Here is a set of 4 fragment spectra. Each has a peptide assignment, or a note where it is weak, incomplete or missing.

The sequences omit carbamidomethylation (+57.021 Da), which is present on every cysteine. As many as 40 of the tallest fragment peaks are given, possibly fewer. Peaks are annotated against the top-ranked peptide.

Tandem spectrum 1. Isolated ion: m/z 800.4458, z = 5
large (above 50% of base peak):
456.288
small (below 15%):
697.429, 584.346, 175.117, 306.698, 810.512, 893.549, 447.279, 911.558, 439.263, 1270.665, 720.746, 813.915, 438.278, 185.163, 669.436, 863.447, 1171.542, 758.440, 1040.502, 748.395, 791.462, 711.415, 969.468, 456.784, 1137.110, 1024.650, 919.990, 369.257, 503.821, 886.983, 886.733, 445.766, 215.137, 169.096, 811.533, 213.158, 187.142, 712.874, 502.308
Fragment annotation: 169.096 = int PA; 175.117 = y1; 185.163 = int IV-CO; 187.142 = int LT-CO; 213.158 = int IV; 215.137 = int LT; 369.257 = b3; 438.278 = b4-H2O; 439.263 = b4-NH3; 447.279 = b8-H2O^2; 456.288 = b4; 503.821 = b9-H2O^2; 584.346 = b5; 669.436 = a6; 697.429 = b6; 712.874 = y13^2; 720.746 = b19^3; 748.395 = y14^2; 758.440 = b20^3; 791.462 = b21^3; 810.512 = b7; 813.915 = y15^2; 863.447 = y16^2; 893.549 = b8-H2O; 911.558 = b8; 919.990 = y17^2; 1024.650 = b9
Interpretation: RIVSQLLTLMDGLKQRAHVIVMAATNRPNSIDPALR
Estimated confidence: 0.90

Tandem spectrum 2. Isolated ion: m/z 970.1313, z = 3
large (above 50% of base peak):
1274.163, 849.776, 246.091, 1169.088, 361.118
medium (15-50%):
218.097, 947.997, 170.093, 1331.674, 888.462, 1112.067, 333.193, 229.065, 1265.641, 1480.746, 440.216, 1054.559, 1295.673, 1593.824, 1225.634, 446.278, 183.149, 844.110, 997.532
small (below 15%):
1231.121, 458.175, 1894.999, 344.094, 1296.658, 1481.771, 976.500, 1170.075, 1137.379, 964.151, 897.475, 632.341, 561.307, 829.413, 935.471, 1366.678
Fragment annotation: 218.097 = a2; 229.065 = b2-NH3; 246.091 = b2; 333.193 = y2; 344.094 = b3-NH3; 361.118 = b3; 440.216 = int DPLN; 446.278 = y3; 458.175 = b4; 561.307 = y4; 632.341 = y5; 849.776 = y23^3; 888.462 = y16-H2O^2; 897.475 = y16^2; 947.997 = y17^2; 964.151 = prec-NH3^3; 997.532 = y18^2; 1054.559 = y19^2; 1112.067 = y20^2; 1169.088 = y21^2; 1225.634 = y22^2; 1265.641 = y23-NH3^2; 1274.163 = y23^2; 1295.673 = y11; 1331.674 = y24^2; 1480.746 = y13; 1593.824 = y14; 1894.999 = y17
Interpretation: NMDPLNDNVTSLLNASSDKFVADLWK via the M+1 peak
Estimated confidence: 0.90

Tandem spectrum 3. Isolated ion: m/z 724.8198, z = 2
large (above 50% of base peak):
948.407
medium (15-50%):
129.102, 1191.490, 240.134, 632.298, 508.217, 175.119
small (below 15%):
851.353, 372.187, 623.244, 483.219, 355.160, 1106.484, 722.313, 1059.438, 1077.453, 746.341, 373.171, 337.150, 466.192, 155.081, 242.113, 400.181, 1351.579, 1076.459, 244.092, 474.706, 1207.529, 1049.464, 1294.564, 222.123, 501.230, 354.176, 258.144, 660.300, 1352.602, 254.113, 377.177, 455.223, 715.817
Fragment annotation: 175.119 = y1; 240.134 = b2-H2O; 244.092 = int NQ[Deamidated]; 258.144 = b2; 354.176 = b3-H2O; 355.160 = b3-NH3; 372.187 = b3; 377.177 = y3; 466.192 = y8-NH3^2; 474.706 = y8^2; 483.219 = b4-H2O; 501.230 = b4; 508.217 = y4; 623.244 = y5; 660.300 = y11^2; 715.817 = prec-H2O^2; 722.313 = y6; 851.353 = y7; 948.407 = y8; 1059.438 = y9-H2O; 1077.453 = y9; 1191.490 = y10
Interpretation: EKNQ[Deamidated]PEVDMSDR
Estimated confidence: 0.85
Alternatives: EKN[Deamidated]QPEVDMSDR (0.10)

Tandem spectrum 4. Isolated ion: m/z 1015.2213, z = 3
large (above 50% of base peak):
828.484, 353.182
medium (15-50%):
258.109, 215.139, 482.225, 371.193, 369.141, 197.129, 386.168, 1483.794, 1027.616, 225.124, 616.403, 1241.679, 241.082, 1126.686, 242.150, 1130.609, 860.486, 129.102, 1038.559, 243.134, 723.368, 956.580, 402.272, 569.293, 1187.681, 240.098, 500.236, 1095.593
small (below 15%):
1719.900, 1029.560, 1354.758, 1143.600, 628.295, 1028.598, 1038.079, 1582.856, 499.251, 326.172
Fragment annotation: 129.102 = y1-H2O; 215.139 = a2; 225.124 = b2-H2O; 240.098 = int QE-H2O; 242.150 = int LQ; 243.134 = b2; 258.109 = int QE; 326.172 = int PDL; 353.182 = b3-H2O; 371.193 = b3; 386.168 = int QEQ; 402.272 = y4; 482.225 = b4-H2O; 499.251 = int LQEQ; 500.236 = b4; 569.293 = int PDLTAA; 616.403 = y6; 628.295 = b5; 723.368 = b6-H2O; 828.484 = y8; 860.486 = y16^2; 956.580 = y9; 1027.616 = y10; 1029.560 = y19-H2O^2; 1126.686 = y11
Interpretation: ELQEQLARQ[Deamidated]QVHVELDVAKPDLTAALK
Estimated confidence: 0.30
Alternatives: ELQEQLARQQ[Deamidated]VHVELDVAKPDLTAALK (0.30); ELQEQLARQQVHVELDVAKPDLTAALK via the M+1 peak (0.20); ELQEQLAR[Deamidated]QQVHVELDVAKPDLTAALK (0.05)

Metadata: Species of origin: Homo sapiens. Digestion was done with trypsin. Ion dissociation was performed by HCD.